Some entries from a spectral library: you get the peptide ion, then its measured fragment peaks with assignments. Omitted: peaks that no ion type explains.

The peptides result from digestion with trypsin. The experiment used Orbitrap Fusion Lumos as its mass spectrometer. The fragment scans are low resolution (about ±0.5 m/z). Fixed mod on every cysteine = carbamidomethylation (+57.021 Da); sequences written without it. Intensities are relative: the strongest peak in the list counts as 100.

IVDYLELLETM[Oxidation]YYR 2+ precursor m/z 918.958
185.2: 29 "a_2"
213.2: 25 "b_2"
328.2: 52 "b_3"
463.3: 26 "a_4"
491.3: 32 "b_4"
733.4: 32 "b_6"
749.4: 42 "y_5"
755.4: 34 "y_11^2+"
878.4: 66 "y_6"
910.2: 28 "prec-18^2+"
991.5: 95 "y_7"
1060.6: 23 "a_9"
1086.7: 22 "y_8-18"
1104.6: 86 "y_8"
1215.7: 28 "y_9-18"
1233.6: 100 "y_9"
1346.7: 53 "y_10"
1624.8: 45 "y_12"
Posterior probability: 0.99

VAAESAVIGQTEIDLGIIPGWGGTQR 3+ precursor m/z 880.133
371.3: 2 "b_4"
429.8: 14 "y_8^2+"
458.1: 2 "b_5"
486.5: 2 "y_9^2+"
511.3: 3 "b_6-18"
518.3: 5 "y_5"
529.2: 8 "b_6"
610.4: 3 "b_7-18"
626.3: 2 "b_13-18^2+"
628.3: 11 "b_7"
704.4: 4 "y_6"
741.4: 10 "b_8"
761.4: 8 "y_7"
798.5: 3 "b_9"
841.5: 4 "y_8-17"
858.4: 100 "y_8"
909.5: 3 "b_10-17"
926.6: 2 "b_10"
971.5: 18 "y_9"
1009.5: 2 "b_11-18"
1027.6: 3 "b_11"
1084.7: 6 "y_10"
1141.7: 18 "y_11"
1156.7: 3 "b_12"
1254.7: 4 "y_12"
1269.7: 2 "b_13"
1369.8: 5 "y_13"
1384.7: 7 "b_14"
1482.8: 2 "y_14"
1536.9: 2 "b_16-18"
1554.9: 4 "b_16"
Posterior probability: 0.99

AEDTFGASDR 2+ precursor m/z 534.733
173.1: 17 "a_2"
175.2: 5 "y_1"
201.1: 16 "b_2"
316.2: 9 "b_3"
377.2: 9 "y_3"
399.2: 6 "b_4-18"
417.2: 10 "b_4"
430.3: 8 "y_4-18"
448.3: 11 "y_4"
488.4: 4 "y_5-17"
505.3: 66 "y_5"
564.3: 5 "b_5"
652.3: 57 "y_6"
753.4: 35 "y_7"
850.4: 13 "y_8-18"
868.5: 100 "y_8"
979.5: 4 "y_9-18"
997.5: 3 "y_9"
Posterior probability: 0.99

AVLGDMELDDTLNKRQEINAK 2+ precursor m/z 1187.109
171.0: 6 "b_2"
332.3: 11 "y_3"
445.3: 7 "y_4"
456.3: 7 "b_5"
702.5: 6 "y_6"
715.7: 8 "y_12^2+"
716.4: 15 "b_7"
829.5: 16 "b_8"
858.5: 16 "y_7"
894.2: 9 "y_15^2+"
944.5: 9 "b_9"
959.8: 51 "y_16^2+"
965.3: 7 "b_17^2+"
986.6: 14 "y_8"
1016.9: 9 "y_17^2+"
1021.8: 7 "b_18^2+"
1045.8: 26 "y_18^2+"
1059.6: 10 "b_10"
1078.8: 17 "b_19^2+"
1102.1: 54 "y_19^2+"
1114.4: 20 "b_20^2+"
1151.8: 9 "y_20^2+"
1178.4: 100 "prec-18^2+"
1213.8: 16 "y_10"
1297.8: 9 "y_11-17"
1314.8: 57 "y_11"
1411.8: 12 "y_12-18"
1429.8: 51 "y_12"
1526.9: 15 "y_13-18"
1544.8: 45 "y_13"
1639.9: 11 "y_14-18"
1657.9: 40 "y_14"
1671.9: 10 "b_15"
1768.9: 48 "y_15-18"
1787.0: 21 "y_15"
1918.1: 12 "y_16"
1929.0: 10 "b_17"
Posterior probability: 0.99